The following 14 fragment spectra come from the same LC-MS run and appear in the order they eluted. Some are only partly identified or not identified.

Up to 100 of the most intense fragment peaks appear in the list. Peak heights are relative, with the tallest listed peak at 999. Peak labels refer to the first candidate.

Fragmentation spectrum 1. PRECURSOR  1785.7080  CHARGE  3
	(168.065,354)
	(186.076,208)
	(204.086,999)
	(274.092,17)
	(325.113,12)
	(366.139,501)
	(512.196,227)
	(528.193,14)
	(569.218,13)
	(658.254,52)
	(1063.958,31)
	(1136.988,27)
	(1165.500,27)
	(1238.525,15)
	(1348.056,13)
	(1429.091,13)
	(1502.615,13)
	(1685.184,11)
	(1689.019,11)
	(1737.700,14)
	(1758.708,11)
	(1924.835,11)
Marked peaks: no ion series assigned
Possible sequences: unassigned

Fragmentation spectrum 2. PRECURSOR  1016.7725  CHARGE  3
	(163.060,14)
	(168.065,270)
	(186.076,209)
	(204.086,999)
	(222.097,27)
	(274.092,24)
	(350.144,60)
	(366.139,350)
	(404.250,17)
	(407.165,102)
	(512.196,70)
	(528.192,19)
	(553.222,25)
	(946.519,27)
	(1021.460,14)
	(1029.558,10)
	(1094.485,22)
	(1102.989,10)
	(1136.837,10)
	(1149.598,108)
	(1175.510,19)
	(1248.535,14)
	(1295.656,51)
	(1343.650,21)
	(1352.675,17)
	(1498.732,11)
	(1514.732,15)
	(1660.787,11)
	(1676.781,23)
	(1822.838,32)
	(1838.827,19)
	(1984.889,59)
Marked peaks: no ion series assigned
Possible sequences: not identified

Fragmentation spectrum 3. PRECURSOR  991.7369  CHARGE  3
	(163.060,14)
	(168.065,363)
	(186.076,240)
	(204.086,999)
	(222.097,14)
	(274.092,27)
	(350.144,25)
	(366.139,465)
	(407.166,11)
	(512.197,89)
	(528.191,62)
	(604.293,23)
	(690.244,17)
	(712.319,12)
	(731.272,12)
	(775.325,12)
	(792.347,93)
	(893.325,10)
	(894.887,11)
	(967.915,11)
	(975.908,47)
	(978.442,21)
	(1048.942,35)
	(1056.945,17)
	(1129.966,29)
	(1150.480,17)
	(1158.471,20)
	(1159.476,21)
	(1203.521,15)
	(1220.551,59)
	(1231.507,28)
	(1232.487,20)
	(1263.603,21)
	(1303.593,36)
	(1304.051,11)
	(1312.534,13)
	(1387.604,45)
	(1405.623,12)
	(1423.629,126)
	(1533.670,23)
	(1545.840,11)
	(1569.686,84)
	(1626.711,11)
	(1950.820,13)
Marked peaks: y6 at 792.35, y8 +SV at 978.44, y6-NH3 at 775.33, HexNAc-2H2O at 168.07, HexNAc-H2O at 186.08, HexNAc at 204.09, HexHexNAc at 366.14, HexHexNAcFuc at 512.20, Hex2HexNAc at 528.19, Y1^2+ at 712.32, Y3^2+ at 894.89, Y4^2+ at 975.91, Y5^2+ at 1056.95, Y0 at 1220.55, Y1 at 1423.63, Y1+Fuc at 1569.69, Y2 at 1626.71, Y4 at 1950.82
Possible sequences:
- NQSVPLSC[Carbamidomethyl]C[Carbamidomethyl]R carrying about 1753 Da of N-glycan of unsettled composition: highly likely

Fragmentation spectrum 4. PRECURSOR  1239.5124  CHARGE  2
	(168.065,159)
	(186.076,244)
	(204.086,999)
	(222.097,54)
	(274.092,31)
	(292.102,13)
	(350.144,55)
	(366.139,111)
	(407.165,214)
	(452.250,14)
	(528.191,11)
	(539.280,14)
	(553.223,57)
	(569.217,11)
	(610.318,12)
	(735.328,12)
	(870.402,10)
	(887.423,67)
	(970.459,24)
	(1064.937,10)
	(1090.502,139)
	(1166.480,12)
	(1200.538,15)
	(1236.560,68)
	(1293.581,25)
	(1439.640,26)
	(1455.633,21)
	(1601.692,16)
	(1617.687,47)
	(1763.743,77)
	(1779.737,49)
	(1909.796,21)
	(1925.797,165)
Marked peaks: y4 at 452.25, y5 +S at 539.28, y6 +A at 610.32, HexNAc-2H2O at 168.07, HexNAc-H2O at 186.08, HexNAc at 204.09, HexHexNAc at 366.14, Hex2HexNAc at 528.19, Y0 at 887.42, Y1 at 1090.50, Y1+Fuc at 1236.56, Y2 at 1293.58, Y2+Fuc at 1439.64, Y3 at 1455.63, Y4 at 1617.69, Y5 at 1779.74
Possible sequences:
- YNASSFAK plus an N-glycan near 1591 Da; its composition is open: highly likely

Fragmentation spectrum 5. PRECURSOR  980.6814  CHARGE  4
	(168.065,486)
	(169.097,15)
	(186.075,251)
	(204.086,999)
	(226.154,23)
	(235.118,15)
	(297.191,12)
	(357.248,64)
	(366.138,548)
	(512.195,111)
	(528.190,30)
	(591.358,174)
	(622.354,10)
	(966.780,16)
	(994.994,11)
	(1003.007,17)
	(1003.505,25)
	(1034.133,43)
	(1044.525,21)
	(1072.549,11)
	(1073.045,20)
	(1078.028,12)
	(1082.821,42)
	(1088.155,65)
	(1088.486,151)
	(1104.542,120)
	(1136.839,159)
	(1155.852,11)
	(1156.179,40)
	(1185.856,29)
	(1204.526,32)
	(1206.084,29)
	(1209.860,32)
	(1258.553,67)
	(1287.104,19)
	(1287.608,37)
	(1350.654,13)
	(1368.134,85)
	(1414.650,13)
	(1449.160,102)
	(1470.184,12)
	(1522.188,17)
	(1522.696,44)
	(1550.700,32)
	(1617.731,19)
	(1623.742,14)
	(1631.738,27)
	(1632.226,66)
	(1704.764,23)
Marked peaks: y3 +PIK at 357.25, y5 +PH at 591.36, b2 +AP at 169.10, b3 +K at 297.19, b6 +PVE at 622.35, b13 at 1414.65, b13-CH4SO at 1350.65, b15-NH3 at 1631.74, HexNAc-2H2O at 168.07, HexNAc-H2O at 186.08, HexNAc at 204.09, HexHexNAc at 366.14, HexHexNAcFuc at 512.20, Hex2HexNAc at 528.19, Y0^2+ at 1003.01, Y1^2+ at 1104.54, Y2^2+ at 1206.08, Y3^2+ at 1287.10, Y4^2+ at 1368.13, Y5^2+ at 1449.16, int PK at 226.15, int PH at 235.12, Y0^2+ iso1 at 1003.51, Y3^2+ iso1 at 1287.61
Possible sequences:
- APKPVEM[Oxidation]VENSTDPHPIK, glycosylated (about 1915 Da of glycan, composition uncertain): highly likely

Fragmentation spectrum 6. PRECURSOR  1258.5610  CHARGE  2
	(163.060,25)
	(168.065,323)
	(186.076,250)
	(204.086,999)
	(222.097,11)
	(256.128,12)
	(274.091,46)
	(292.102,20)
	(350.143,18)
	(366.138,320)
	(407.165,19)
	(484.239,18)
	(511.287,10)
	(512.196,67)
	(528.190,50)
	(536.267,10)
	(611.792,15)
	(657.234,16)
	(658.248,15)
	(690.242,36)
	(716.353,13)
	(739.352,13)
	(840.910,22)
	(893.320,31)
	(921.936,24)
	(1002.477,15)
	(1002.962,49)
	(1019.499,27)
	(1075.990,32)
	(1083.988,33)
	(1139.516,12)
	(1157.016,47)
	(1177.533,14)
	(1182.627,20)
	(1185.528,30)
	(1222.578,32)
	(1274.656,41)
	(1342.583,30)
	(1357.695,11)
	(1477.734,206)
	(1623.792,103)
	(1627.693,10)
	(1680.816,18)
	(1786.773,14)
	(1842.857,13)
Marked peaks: y5 at 536.27, y10 at 1019.50, b6 at 511.29, y10-NH3 at 1002.48, HexNAc-2H2O at 168.07, HexNAc-H2O at 186.08, HexNAc at 204.09, HexHexNAc at 366.14, HexHexNAcFuc at 512.20, Hex2HexNAc at 528.19, Y2^2+ at 840.91, Y3^2+ at 921.94, Y4^2+ at 1002.96, Y5^2+ at 1083.99, Y0 at 1274.66, Y1 at 1477.73, Y1+Fuc at 1623.79, Y2 at 1680.82, Y3 at 1842.86, int PSA at 256.13, int PSALD at 484.24
Possible sequences:
- AAIPSALDTNSSK with an N-glycan of about 1241 Da, composition not settled: highly likely

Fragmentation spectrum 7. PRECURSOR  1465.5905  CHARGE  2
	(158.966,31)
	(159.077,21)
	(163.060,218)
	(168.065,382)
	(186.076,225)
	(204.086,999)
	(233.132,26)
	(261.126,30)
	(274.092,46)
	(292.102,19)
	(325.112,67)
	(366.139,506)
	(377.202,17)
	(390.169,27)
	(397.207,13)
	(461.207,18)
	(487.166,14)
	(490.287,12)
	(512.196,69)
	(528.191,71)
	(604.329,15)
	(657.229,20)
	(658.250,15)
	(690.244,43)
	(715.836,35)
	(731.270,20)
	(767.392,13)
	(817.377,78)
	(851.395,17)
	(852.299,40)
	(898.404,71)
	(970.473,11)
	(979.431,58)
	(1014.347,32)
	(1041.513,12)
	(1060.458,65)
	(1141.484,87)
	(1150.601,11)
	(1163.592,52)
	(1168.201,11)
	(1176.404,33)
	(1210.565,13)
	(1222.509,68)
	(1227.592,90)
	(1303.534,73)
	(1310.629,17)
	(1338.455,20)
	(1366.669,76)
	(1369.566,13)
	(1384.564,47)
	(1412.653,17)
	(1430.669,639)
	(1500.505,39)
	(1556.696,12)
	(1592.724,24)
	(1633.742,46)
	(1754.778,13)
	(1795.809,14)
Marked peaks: y3 +TEK at 377.20, y4 +L at 490.29, y5 +N at 604.33, y6 +Y at 767.39, b2 +M[Oxidation]L at 261.13, b3 +E at 390.17, b4 +A at 461.21, b7 +YNL at 851.40, b4-CH4SO at 397.21, a2 at 233.13, HexNAc-2H2O at 168.07, HexNAc-H2O at 186.08, HexNAc at 204.09, HexHexNAc at 366.14, Hex2HexNAc at 528.19, Y1^2+ at 715.84, Y2^2+ at 817.38, Y3^2+ at 898.40, Y4^2+ at 979.43, Y5^2+ at 1060.46, Y0 at 1227.59, Y1 at 1430.67, Y2 at 1633.74, Y3 at 1795.81
Possible sequences:
- M[Oxidation]LEAYNLTEK with an N-glycan of about 1703 Da, composition not settled: highly likely

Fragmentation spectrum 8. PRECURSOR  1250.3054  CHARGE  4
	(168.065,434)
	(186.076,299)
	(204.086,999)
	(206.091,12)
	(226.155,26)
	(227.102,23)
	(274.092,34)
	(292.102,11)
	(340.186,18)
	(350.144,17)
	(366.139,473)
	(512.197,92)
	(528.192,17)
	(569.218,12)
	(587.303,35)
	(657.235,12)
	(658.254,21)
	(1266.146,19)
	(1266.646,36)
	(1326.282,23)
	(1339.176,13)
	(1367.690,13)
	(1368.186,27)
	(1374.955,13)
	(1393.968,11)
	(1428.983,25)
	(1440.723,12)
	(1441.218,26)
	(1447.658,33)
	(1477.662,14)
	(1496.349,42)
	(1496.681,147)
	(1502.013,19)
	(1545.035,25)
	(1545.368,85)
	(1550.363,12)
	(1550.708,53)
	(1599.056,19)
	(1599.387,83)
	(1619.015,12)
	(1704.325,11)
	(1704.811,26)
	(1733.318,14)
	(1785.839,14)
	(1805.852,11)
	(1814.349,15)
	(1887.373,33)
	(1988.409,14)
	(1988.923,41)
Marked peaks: no ion series assigned
Possible sequences: not identified

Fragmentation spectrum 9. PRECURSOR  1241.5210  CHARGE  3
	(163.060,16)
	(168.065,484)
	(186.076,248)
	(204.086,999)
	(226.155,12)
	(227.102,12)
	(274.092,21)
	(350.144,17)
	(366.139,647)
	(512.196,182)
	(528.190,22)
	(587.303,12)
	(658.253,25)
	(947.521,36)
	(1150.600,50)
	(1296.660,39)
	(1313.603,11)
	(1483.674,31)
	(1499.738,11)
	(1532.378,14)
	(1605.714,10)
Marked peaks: no ion series assigned
Possible sequences: no confident match

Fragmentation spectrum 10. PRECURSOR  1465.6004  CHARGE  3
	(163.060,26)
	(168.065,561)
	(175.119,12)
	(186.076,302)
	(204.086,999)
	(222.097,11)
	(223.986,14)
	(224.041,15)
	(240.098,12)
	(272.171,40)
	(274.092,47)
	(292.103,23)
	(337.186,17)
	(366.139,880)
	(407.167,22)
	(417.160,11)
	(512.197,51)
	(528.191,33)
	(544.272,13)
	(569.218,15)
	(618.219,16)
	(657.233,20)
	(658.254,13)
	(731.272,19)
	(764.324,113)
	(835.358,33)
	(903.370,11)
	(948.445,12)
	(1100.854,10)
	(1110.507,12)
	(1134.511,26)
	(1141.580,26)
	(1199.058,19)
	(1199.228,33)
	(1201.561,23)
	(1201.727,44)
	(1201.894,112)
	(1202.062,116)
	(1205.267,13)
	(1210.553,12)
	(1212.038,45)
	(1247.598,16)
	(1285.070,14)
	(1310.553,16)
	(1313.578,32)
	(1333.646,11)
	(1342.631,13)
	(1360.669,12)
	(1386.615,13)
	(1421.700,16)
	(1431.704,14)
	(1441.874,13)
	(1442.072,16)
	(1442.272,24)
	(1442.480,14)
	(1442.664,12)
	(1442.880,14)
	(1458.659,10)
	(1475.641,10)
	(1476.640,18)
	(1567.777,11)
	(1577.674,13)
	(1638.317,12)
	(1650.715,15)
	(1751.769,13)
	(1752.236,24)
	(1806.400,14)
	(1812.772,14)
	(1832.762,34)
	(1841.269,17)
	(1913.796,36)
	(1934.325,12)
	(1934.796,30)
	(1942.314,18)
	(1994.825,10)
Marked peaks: y7 at 764.32, y8 +A at 835.36, y9 +L at 948.45, y11 +GE at 1134.51, y12 +L at 1247.60, y13 +L at 1360.67, y14 +A at 1431.70, b3-H2O at 292.10, HexNAc-2H2O at 168.07, HexNAc-H2O at 186.08, HexNAc at 204.09, HexHexNAc at 366.14, HexHexNAcFuc at 512.20, Hex2HexNAc at 528.19, Y0^2+ at 1110.51, Y1^2+ at 1212.04, Y1+Fuc^2+ at 1285.07, Y2^2+ at 1313.58, Y2+Fuc^2+ at 1386.62, Y4^2+ at 1475.64, int PC[Carbamidomethyl]GSTD at 618.22
Possible sequences:
- GDHNDSYALLGELAPC[Carbamidomethyl]GSTDK, glycosylated (about 2175 Da of glycan, composition uncertain): highly likely

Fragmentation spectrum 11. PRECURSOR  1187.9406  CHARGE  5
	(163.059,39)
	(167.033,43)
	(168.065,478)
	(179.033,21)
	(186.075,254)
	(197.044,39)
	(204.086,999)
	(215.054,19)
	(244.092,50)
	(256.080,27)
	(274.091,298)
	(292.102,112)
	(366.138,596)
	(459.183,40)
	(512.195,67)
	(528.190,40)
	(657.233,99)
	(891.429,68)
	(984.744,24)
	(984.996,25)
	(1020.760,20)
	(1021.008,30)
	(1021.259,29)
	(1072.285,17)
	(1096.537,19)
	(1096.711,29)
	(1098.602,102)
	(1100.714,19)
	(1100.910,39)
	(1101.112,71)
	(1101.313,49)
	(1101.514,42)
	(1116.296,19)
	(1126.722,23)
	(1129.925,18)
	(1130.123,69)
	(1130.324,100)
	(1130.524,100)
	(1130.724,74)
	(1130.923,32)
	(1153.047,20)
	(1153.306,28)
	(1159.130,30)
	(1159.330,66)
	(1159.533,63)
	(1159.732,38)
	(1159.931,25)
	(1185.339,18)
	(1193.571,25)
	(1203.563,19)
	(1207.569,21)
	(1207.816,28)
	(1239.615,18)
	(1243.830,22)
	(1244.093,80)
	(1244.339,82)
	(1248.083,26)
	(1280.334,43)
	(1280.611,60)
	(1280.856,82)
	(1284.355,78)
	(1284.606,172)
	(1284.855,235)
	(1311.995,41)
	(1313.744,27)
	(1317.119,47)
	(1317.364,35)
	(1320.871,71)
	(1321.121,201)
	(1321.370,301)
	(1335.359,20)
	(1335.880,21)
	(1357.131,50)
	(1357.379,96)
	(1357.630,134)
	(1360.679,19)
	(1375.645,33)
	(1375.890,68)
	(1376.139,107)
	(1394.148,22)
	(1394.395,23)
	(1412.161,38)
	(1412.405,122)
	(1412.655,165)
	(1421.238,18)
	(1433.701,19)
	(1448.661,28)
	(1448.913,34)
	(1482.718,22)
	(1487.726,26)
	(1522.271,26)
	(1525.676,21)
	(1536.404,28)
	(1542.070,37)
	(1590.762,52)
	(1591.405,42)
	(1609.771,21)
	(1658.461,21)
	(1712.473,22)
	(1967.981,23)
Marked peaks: no ion series assigned
Possible sequences: none found

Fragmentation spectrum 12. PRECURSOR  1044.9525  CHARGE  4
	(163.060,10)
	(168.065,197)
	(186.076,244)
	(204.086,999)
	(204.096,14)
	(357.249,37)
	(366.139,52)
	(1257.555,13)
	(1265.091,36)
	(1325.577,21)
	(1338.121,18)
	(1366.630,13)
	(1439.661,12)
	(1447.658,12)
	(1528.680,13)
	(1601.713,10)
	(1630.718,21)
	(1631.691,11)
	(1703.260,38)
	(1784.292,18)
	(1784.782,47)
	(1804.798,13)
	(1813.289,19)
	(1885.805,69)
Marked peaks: no ion series assigned
Possible sequences: no reliable match

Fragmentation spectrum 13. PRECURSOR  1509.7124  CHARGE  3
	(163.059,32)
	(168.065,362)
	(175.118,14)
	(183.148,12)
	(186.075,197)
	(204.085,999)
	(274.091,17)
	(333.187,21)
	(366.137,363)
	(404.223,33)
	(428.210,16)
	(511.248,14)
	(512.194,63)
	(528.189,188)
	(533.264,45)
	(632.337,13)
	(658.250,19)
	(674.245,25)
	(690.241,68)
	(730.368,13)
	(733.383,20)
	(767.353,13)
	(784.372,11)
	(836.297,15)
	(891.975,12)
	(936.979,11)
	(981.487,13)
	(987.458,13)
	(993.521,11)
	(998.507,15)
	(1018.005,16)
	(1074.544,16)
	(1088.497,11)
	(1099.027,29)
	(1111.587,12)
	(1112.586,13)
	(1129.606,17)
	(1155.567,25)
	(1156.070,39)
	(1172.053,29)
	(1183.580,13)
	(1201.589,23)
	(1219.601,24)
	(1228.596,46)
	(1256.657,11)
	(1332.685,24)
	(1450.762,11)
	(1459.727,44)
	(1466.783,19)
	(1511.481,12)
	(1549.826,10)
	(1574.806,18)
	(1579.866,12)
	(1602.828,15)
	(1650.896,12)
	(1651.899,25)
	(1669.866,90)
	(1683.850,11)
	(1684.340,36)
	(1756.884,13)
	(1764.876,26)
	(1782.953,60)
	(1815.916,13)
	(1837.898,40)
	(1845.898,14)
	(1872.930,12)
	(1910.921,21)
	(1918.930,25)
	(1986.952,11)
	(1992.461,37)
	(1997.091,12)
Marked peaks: no ion series assigned
Possible sequences: no reliable match

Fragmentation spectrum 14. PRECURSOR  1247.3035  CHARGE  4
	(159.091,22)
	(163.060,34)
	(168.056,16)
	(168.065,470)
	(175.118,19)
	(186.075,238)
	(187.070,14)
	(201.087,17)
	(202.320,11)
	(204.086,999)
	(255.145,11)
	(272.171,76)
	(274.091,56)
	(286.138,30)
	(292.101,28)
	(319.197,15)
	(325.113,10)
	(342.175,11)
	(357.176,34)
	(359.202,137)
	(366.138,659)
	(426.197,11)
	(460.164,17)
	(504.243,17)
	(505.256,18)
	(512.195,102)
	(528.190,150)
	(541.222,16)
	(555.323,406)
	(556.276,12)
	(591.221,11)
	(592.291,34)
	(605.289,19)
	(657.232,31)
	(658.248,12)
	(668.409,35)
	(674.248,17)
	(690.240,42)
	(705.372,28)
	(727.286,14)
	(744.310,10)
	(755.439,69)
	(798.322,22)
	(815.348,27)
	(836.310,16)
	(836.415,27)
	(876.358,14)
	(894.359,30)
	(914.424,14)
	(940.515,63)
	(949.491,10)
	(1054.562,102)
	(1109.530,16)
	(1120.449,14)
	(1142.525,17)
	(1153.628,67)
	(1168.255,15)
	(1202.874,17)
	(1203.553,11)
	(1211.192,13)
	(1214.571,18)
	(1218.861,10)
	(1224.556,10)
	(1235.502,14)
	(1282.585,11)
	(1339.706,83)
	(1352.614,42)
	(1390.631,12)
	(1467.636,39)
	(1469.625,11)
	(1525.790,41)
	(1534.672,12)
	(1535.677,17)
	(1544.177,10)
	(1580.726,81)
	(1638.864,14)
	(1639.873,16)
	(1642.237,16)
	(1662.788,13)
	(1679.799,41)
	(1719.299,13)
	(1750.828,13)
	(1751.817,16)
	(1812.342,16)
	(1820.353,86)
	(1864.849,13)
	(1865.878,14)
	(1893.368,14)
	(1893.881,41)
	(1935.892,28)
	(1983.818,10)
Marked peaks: y1 +R at 175.12, y2 +P at 272.17, y3 +S at 359.20, y5 +PV at 555.32, y6 +L at 668.41, y7 +S at 755.44, y9 +GQ at 940.52, y10 +N at 1054.56, y11 +V at 1153.63, y12 +W at 1339.71, y13 +W at 1525.79, y14 +L at 1638.86, b2 +DA at 187.07, b3 +V at 286.14, b4 +A at 357.18, b5 +F at 504.24, b6 +T at 605.29, b8 +C[Carbamidomethyl]E at 894.36, b10 +PE at 1120.45, y2-NH3 at 255.15, y3-NH3 at 342.18, b8-H2O at 876.36, HexNAc-2H2O at 168.07, HexNAc-H2O at 186.08, HexNAc at 204.09, HexHexNAc at 366.14, HexHexNAcFuc at 512.20, Hex2HexNAc at 528.19, Y1^2+ at 1820.35, Y1+Fuc^2+ at 1893.37, int EA at 201.09, int PEAQ at 426.20, Imm-W at 159.09, y14 iso1 at 1639.87, Y1+Fuc^2+ iso1 at 1893.88
Possible sequences:
- DAVAFTC[Carbamidomethyl]EPEAQNTTYLWWVNGQSLPVSPR with an N-glycan of about 1550 Da, composition not settled: highly likely

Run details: Protease used: trypsin. The fragmentation method was HCD.